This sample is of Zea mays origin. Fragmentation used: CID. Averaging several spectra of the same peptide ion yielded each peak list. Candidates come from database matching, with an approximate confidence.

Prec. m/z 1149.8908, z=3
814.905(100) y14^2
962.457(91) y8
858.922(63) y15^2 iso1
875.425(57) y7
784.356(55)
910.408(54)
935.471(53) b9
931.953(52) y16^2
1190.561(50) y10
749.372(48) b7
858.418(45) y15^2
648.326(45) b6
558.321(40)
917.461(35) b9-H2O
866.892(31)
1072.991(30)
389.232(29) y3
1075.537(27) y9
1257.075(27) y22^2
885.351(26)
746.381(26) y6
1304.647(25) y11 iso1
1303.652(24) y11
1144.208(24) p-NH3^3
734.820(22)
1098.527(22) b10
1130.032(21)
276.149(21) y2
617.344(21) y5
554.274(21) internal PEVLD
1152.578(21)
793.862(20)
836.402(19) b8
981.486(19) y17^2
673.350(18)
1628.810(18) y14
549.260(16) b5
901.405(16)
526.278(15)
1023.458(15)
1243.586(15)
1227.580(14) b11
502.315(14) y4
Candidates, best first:
1) SYGLQVTSVYEDGSVFSPEVLDLSEEDLIEK [99%]
Modified residues: none